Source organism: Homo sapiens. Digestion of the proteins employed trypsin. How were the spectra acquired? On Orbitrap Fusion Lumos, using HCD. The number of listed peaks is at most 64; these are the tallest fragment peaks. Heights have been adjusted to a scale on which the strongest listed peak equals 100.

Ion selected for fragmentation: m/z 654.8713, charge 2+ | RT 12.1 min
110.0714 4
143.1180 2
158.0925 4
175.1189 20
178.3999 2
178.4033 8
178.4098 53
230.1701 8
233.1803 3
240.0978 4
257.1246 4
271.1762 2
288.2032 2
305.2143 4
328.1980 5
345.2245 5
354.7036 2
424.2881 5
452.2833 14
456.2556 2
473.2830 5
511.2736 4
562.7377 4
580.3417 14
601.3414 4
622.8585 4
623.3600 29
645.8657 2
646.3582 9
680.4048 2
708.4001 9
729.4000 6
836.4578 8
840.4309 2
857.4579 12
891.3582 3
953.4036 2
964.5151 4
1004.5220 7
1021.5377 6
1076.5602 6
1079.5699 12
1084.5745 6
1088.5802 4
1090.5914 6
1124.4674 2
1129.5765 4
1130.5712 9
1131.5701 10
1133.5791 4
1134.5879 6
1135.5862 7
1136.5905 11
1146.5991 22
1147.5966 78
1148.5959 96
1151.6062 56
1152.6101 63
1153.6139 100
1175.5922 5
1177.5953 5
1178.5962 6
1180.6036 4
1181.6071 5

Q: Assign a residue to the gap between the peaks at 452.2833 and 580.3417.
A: Here the gap is 128.0584, a match for glutamine (Q) with its residue mass of 128.0586.

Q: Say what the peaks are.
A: {"158.0925": "y1-NH3", "175.1189": "y1", "271.1762": "y2-NH3", "288.2032": "y2", "305.2143": "intact tag", "328.1980": "y3-NH3", "345.2245": "y3", "424.2881": "a1", "452.2833": "b1", "456.2556": "y4-NH3", "473.2830": "y4", "580.3417": "b2", "601.3414": "y5", "645.8657": "prec-H2O^2+", "646.3582": "prec-NH3^2+", "680.4048": "a3", "708.4001": "b3", "729.4000": "y6", "836.4578": "b4", "840.4309": "y7-NH3", "857.4579": "y7", "964.5151": "b5", "1021.5377": "b6"}

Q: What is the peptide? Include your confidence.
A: (+304.21)-FQQQQGLR
Probability: 99%